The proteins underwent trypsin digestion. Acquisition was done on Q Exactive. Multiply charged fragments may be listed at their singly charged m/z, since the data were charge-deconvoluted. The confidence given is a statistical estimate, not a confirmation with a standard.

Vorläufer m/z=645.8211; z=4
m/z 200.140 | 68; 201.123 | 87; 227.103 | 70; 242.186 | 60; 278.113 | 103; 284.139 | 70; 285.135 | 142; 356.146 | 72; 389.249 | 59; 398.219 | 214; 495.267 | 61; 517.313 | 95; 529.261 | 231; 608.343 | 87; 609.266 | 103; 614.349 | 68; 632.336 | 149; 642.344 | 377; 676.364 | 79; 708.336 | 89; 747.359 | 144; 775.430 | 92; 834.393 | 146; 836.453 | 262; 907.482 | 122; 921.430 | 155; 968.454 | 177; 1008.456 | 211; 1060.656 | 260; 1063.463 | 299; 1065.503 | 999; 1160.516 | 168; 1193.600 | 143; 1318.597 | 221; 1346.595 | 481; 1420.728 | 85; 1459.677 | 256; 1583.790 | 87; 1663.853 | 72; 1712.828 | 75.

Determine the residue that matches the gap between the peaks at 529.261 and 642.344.
The match is leucine or isoleucine (L/I): gap 113.083, residue mass 113.084.

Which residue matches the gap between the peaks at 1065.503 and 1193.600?
Here the gap is 128.097, a match for lysine (K) with its residue mass of 128.095.

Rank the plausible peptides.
{"FHIMIPEEYNIKPPYVNC(+57.02)STK": "confident"}

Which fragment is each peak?
227.103 -> internal PE | 242.186 -> internal IK | 278.113 -> internal YN | 285.135 -> b2 | 356.146 -> internal PEE | 398.219 -> b3 | 529.261 -> b4 | 609.266 -> y5 | 614.349 -> a5 | 642.344 -> b5 | 708.336 -> y6 | 968.454 -> y8 | 1065.503 -> y9 | 1193.600 -> y10 | 1420.728 -> y12 | 1583.790 -> y13 | 1712.828 -> y14

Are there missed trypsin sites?
No.